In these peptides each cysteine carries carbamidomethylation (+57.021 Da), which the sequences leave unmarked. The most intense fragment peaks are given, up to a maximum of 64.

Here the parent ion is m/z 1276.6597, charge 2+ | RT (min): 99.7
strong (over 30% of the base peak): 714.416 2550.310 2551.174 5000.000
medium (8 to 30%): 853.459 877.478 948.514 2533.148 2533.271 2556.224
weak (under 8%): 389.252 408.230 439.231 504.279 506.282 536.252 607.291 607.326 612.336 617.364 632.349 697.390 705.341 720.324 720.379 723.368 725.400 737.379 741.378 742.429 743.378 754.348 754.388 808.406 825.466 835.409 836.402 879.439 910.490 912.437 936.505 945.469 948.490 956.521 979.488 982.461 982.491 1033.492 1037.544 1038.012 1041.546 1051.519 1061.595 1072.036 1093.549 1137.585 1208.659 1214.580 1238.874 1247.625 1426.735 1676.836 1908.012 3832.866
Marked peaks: y3+ = 389.252; y4+ = 504.279; y5+ = 617.364; y6+ = 714.416; y7+ = 877.478; y8+ = 948.514; y9+ = 1061.595; y10+ = 1208.659; y18++ = 1037.544; b3+ = 408.230; b5+ = 607.326; b6+ = 754.388; b7+ = 853.459; b9+ = 1041.546; y6-NH3+ = 697.390; y20-H2O++ = 1137.585; b6-NH3+ = 737.379; b8-H2O+ = 936.505; a7+ = 825.466
Best match: FLFAQFVTSSSEFLAYPLDTIR (prob. 0.99)
Modifications: none
Formula: C122H178N26O34
Precursor mass error: +1.9 ppm
Explained intensity: 30%
Bond coverage: 14 of 21
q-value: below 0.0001
Stretches of unproven order: F1-F3, T8-S9, S10-E12, T20-R22

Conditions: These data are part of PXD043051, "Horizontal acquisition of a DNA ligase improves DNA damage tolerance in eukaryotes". Organism: Adineta vaga. Conditions of this sample: material: whole animal soluble protein extract. Protease: trypsin. These spectra were measured on timsTOF Pro.